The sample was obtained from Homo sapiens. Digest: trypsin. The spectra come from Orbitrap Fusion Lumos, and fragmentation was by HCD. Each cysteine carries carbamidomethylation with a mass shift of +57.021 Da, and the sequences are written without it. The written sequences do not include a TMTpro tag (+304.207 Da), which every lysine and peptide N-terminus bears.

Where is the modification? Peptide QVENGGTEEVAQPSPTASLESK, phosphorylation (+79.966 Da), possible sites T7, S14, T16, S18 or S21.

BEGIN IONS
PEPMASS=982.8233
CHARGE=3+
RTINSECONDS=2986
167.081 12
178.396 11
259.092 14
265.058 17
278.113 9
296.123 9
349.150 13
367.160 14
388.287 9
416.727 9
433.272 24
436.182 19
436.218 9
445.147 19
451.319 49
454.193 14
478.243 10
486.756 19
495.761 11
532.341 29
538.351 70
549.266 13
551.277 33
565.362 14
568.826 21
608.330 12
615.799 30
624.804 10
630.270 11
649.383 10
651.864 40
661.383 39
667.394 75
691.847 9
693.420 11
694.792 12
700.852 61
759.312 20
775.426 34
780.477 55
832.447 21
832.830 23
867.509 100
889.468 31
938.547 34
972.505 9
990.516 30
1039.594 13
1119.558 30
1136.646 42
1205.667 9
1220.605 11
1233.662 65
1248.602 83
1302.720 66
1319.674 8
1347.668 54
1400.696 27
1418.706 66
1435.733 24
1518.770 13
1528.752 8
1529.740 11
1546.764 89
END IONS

ion(s): y8++ at 568.826, y7+ at 1039.594 and y8+ at 1136.646 | fits: S14 | does not fit: T16. Supporting ion data: y5+ at 867.509, y6+ at 938.547 and y8+ at 1136.646. Fit: S14, not S18. ion(s): y10++ at 700.852, b11+ at 1418.706 and b12+ at 1546.764 | fits: S14 | does not fit: T7. S14 is the site: QVENGGTEEVAQPS[Phospho]PTASLESK.

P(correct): 99%
Annotation: [(867.51, "y5+"), (1546.76, "b12+"), (1248.60, "b9+"), (667.39, "y3+"), (538.35, "y2+"), (1418.71, "b11+"), (1302.72, "y10-H3PO4+"), (700.85, "y10++"), (780.48, "y4+"), (1347.67, "b10+"), (451.32, "y1+"), (1136.65, "y8+"), (651.86, "y10-H3PO4++"), (661.38, "b3+"), (938.55, "y6+"), (775.43, "b4+"), (889.47, "b6+"), (1119.56, "b8+"), (990.52, "b7+"), (532.34, "b2+"), (1400.70, "y10+"), (433.27, "b1+"), (832.45, "b5+"), (568.83, "y8++"), (265.06, "internal PS[Phospho]"), (259.09, "internal EE"), (1039.59, "y7+"), (1518.77, "a12+"), (1529.74, "b12-NH3+"), (1220.61, "a9+"), (649.38, "y3-H2O+"), (1205.67, "y9-H3PO4+"), (691.85, "y10-H2O++"), (972.51, "b7-H2O+"), (1319.67, "a10+"), (1528.75, "y11+")]